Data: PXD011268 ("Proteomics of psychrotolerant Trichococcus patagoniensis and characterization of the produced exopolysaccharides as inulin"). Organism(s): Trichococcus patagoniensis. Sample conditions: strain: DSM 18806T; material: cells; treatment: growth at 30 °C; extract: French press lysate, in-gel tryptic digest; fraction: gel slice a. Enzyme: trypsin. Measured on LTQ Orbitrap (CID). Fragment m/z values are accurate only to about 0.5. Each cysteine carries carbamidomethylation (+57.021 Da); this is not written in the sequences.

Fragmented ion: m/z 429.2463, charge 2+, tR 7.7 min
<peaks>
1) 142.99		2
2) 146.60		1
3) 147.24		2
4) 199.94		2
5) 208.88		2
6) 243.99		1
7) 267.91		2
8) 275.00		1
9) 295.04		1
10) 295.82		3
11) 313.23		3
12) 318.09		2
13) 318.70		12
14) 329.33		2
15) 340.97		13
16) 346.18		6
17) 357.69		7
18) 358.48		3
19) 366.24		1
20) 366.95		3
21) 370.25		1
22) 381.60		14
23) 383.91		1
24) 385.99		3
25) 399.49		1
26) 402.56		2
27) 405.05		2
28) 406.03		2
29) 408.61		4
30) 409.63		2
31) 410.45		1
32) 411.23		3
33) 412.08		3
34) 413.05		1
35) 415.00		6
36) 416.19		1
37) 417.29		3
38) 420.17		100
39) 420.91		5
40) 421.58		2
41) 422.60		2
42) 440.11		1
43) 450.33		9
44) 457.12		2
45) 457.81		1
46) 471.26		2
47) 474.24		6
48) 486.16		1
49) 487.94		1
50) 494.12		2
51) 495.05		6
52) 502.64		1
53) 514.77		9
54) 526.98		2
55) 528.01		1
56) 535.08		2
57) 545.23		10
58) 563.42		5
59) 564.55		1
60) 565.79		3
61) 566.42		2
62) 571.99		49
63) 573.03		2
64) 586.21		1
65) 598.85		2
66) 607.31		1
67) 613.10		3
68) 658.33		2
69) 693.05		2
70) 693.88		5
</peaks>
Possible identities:
  QAIAQAQK (confident, 99%)
Formula: C36H64N12O12 | Calculated mass: 856.4767 Da | Organism: Trichococcus patagoniensis | Precursor neutral mass: 856.478 Da
Peak labels: 147.24 y1+, 313.23 b3+, 346.18 y3+, 420.17 p-H2O++, 474.24 y4+, 545.23 y5+, 658.33 y6+